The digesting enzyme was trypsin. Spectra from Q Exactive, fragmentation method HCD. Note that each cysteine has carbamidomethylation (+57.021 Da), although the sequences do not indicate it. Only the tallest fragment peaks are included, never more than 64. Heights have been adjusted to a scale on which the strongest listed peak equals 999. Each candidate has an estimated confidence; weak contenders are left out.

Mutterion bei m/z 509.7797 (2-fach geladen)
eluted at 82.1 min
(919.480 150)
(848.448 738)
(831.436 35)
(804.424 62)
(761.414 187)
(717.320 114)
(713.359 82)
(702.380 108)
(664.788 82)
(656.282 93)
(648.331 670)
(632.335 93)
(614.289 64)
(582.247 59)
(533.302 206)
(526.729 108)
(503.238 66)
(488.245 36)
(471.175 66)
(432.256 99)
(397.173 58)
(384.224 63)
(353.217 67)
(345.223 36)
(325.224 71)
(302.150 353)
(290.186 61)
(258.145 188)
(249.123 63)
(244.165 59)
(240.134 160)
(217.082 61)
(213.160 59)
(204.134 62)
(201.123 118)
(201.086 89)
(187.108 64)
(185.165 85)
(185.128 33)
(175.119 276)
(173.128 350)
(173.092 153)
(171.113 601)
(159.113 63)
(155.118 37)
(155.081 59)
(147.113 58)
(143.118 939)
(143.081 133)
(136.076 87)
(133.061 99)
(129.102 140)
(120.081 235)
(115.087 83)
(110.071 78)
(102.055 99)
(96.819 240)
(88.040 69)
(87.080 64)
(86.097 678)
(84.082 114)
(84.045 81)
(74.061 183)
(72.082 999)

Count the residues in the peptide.
It contains 10 residues.

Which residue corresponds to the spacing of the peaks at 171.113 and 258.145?
The match is serine (S): gap 87.032, residue mass 87.032.

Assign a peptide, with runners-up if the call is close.
VASIDTSGIR (prob. 99%)

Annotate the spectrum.
72.08 immonium V
143.12 a2
848.45 y8
86.10 immonium L/I
648.33 y6
171.11 b2
173.13 int SI-CO
175.12 y1
533.30 y5
258.15 b3
761.41 y7
74.06 immonium T
240.13 b3-H2O
919.48 y9
201.12 int SI
432.26 y4
88.04 immonium D
353.22 b4-H2O
217.08 int DT
345.22 y3